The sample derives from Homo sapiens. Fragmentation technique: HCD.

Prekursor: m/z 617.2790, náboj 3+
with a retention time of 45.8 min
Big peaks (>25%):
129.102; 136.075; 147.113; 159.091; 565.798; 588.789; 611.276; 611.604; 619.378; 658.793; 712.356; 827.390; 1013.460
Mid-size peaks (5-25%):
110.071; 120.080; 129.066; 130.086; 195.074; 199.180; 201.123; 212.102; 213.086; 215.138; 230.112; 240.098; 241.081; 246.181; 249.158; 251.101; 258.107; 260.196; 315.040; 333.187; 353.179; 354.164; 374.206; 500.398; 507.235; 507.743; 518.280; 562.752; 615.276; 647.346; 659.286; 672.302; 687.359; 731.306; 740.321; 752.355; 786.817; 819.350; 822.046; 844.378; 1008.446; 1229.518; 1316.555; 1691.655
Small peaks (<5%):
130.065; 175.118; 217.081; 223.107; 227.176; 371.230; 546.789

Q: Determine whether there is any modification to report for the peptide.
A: None.

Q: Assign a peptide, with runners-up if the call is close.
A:
- QEIYSSEWDGHEELK (confidence 99%)

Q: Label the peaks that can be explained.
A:
110.07,imm. H
129.10,y1-H2O
130.09,y1-NH3
136.08,imm. Y
147.11,y1
159.09,imm. W
217.08,internal-SE
223.11,internal-YS-CO
230.11,a2
240.10,b2-H2O
241.08,b2-NH3
251.10,internal-YS
258.11,b2
260.20,y2
353.18,b3-H2O
354.16,b3-NH3
371.23,y3-H2O
507.24,y8++
518.28,y4
562.75,y9-H2O++
611.28,parent-H2O+++
611.60,parent-NH3+++
615.28,y10++
658.79,y11++
712.36,y6
731.31,b12++
740.32,y12++
786.82,b13-H2O++
819.35,b7-H2O
827.39,y7
1013.46,y8
1316.56,y11

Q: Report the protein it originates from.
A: Bridging integrator 2 (BIN2, Q9UBW5), residues 86 to 100.